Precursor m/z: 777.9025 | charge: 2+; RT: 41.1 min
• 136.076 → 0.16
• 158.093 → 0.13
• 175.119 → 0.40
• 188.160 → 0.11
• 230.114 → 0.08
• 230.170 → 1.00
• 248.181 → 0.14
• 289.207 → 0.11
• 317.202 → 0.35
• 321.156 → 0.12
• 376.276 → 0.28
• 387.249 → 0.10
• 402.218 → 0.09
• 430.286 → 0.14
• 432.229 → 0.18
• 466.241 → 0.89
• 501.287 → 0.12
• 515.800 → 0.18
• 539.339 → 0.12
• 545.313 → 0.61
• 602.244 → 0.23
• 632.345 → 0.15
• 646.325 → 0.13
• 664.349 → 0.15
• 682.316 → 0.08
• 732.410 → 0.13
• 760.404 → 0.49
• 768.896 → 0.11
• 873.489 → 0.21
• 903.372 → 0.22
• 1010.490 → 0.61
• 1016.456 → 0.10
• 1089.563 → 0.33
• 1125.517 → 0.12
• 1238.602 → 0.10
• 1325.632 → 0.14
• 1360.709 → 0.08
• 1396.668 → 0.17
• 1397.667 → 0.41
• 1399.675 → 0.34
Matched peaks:
* 175.12 = y1
* 466.24 = y3
* 682.32 = y5
* 1010.49 = y8
* 1125.52 = y9
* 1238.60 = y10
* 317.20 = b1
* 430.29 = b2
* 545.31 = b3
* 632.35 = b4
* 760.40 = b5
* 873.49 = b6
* 1089.56 = b8
* 158.09 = y1-17
* 321.16 = y2-17
* 289.21 = a1
* 732.41 = a5
* 768.90 = parent-18^2
* 136.08 = immonium Y
* 230.17 = cleaved tag
Matches:
1. [TMT6plex]-SLDSQLTDQYR | 99%
PTMs: a TMT 6/10/11-plex tag on the N-terminus; Formula: C63[13C]4H108N17[15N]O24; Calculated monoisotopic mass: 1553.7888 Da; Matched intensity: 65%; Source protein: Bloated, isoform D (blo, B7YZT7); Protein positions: 583-593; Neutral mass: 1553.790 Da; Residues whose order the peaks leave open: T7-D8, Q9-Y10

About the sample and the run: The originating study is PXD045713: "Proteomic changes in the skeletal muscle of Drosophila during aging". The sample analysed here came from Drosophila melanogaster. Conditions of this sample: run type: fraction series; strain: w1118; material: thorax (skeletal muscle), male; mixed conditions: age 1 week and 8 weeks; fraction: 11. Digestion protease: trypsin. The peptide ions were fragmented by HCD; the mass spectrometer was Orbitrap Fusion.